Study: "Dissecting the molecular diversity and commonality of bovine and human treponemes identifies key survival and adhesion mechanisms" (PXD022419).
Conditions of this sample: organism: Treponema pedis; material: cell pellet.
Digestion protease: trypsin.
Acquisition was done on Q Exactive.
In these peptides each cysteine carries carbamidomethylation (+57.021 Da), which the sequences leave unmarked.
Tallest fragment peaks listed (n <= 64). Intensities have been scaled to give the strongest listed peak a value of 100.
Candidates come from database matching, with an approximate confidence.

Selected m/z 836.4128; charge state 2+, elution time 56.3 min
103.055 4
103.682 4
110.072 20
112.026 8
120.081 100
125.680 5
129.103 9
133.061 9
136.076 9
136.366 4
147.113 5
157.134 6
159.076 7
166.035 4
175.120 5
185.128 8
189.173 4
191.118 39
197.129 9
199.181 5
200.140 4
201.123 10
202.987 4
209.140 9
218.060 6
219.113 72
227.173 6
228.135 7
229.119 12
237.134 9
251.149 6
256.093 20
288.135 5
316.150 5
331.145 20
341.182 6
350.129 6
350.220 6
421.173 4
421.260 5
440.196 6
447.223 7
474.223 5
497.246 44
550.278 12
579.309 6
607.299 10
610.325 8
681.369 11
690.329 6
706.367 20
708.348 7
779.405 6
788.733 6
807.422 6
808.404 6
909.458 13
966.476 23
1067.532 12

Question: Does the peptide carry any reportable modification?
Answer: No, there is none to report.

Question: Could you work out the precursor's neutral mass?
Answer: That works out to 1670.811 Da: (m/z − 1.00728) × 2.

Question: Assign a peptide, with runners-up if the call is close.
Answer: FALDSATGPMALHVGAN - 99%

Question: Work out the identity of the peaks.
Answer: [(120.081, "F immonium"), (219.113, "b2"), (497.246, "y5"), (191.118, "a2"), (966.476, "y10"), (110.072, "H immonium"), (909.458, "y9"), (550.278, "internal PMALH"), (1067.532, "y11"), (229.119, "internal LD"), (681.369, "y7"), (201.123, "internal LD-CO"), (209.140, "internal HV-CO"), (237.134, "internal HV"), (133.061, "y1"), (185.128, "internal AL"), (610.325, "y6"), (447.223, "b4"), (228.135, "internal VGA"), (159.076, "internal SA"), (350.220, "internal LHV"), (251.149, "internal LH"), (157.134, "internal AL-CO"), (316.150, "internal LDS")]

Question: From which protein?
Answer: Flagellin (TPE_2206, S5ZWC7, Treponema pedis), residues 134 to 150.

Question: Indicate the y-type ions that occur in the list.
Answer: y1, y5, y6, y7, y9, y10 and y11.

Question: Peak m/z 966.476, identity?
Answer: The peak at m/z 966.476 comes from y10, that is, the last 10 residues (GPMALHVGAN), charge 1+.